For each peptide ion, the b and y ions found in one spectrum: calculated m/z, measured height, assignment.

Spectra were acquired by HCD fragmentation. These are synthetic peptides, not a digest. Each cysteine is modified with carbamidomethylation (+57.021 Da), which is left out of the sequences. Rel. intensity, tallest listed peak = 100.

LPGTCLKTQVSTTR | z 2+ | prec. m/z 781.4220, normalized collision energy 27
<peaks>
724.880	100.00 (y13²⁺)
792.421	27.00 (y7)
676.354	22.00 (y12²⁺)
920.516	16.00 (y8)
1351.700	15.00 (y12)
464.246	8.00 (y4)
647.843	8.00 (y11²⁺)
691.373	8.00 (y6)
1033.600	8.00 (y9)
1193.631	8.00 (y10)
597.319	7.00 (y10²⁺)
770.423	7.00 (b7)
175.119	5.00 (y1)
529.244	5.00 (b5)
642.328	5.00 (b6)
211.144	4.00 (b2)
369.213	4.00 (b4)
563.315	4.00 (y5)
1098.598	4.00 (b10)
1387.725	3.00 (b13)
</peaks>

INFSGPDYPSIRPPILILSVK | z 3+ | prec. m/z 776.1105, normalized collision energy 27
<peaks>
976.564	100.00 (y18²⁺)
933.048	91.99 (y17²⁺)
1050.099	79.98 (y19²⁺)
228.134	75.00 (b2)
904.538	52.98 (y16²⁺)
798.498	35.01 (y14²⁺)
716.966	33.01 (y13²⁺)
375.203	18.99 (b3)
1107.120	17.00 (y20²⁺)
462.235	6.00 (b4)
333.213	4.00 (y3)
519.256	4.00 (b5)
856.011	4.00 (y15²⁺)
1041.075	4.00 (b19²⁺)
147.113	2.00 (y1)
246.181	2.00 (y2)
446.297	2.00 (y4)
568.382	2.00 (y10²⁺)
979.655	2.00 (y9)
1432.925	2.00 (y13)
668.440	1.00 (y12²⁺)
884.475	1.00 (b16²⁺)
</peaks>

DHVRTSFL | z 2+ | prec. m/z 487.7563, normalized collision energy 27
<peaks>
722.420	100.00 (y6)
253.093	81.01 (b2)
430.243	49.00 (y7²⁺)
843.411	42.99 (b7)
422.209	40.99 (b7²⁺)
623.351	40.99 (y5)
348.675	36.01 (b6²⁺)
696.342	36.01 (b6)
132.102	29.00 (y1)
279.170	22.00 (y2)
352.162	13.00 (b3)
508.263	7.00 (b4)
609.310	6.00 (b5)
305.159	3.00 (b5²⁺)
467.250	2.00 (y4)
254.635	1.00 (b4²⁺)
</peaks>

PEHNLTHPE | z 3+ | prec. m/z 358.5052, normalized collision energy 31
<peaks>
245.113	100.00 (y2)
364.162	20.00 (b3)
478.204	11.00 (b4)
227.103	9.00 (b2)
239.606	9.00 (b4²⁺)
483.220	8.00 (y4)
182.584	7.00 (b3²⁺)
148.060	6.00 (y1)
382.172	5.00 (y3)
692.336	5.00 (b6)
424.206	4.00 (y7²⁺)
591.289	4.00 (b5)
596.304	3.00 (y5)
415.201	2.00 (b7²⁺)
710.347	2.00 (y6)
296.148	1.00 (b5²⁺)
</peaks>

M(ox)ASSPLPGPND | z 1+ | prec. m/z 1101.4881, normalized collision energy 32
<peaks>
499.215	100.00 (y5)
345.140	18.01 (y3)
402.162	8.00 (y4)
709.352	7.00 (y7)
219.080	4.00 (b2)
393.144	3.00 (b4)
490.197	2.00 (b5)
603.281	2.00 (b6)
612.299	2.00 (y6)
796.384	2.00 (y8)
</peaks>

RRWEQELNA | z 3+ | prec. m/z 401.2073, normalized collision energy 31
<peaks>
443.220	100.00 (b6²⁺)
378.699	32.01 (b5²⁺)
314.669	13.00 (b4²⁺)
556.783	13.00 (b8²⁺)
499.762	12.00 (b7²⁺)
204.098	2.00 (y2)
628.331	2.00 (b4)
885.433	2.00 (b6)
313.210	1.00 (b2)
</peaks>

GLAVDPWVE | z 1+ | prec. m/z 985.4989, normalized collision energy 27
<peaks>
530.261	100.00 (y4)
838.446	37.01 (b8)
739.377	29.00 (b7)
645.288	21.00 (y5)
242.150	11.00 (b3)
456.245	7.00 (b5)
433.208	6.00 (y3)
553.298	6.00 (b6)
171.113	5.00 (b2)
341.218	4.00 (b4)
247.129	3.00 (y2)
815.393	2.00 (y7)
</peaks>

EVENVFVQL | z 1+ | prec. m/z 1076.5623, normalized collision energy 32
<peaks>
571.272	100.00 (b5)
472.204	77.00 (b4)
718.341	37.01 (b6)
260.160	30.00 (y2)
229.118	28.00 (b2)
358.161	27.00 (b3)
817.409	16.00 (b7)
359.229	7.00 (y3)
</peaks>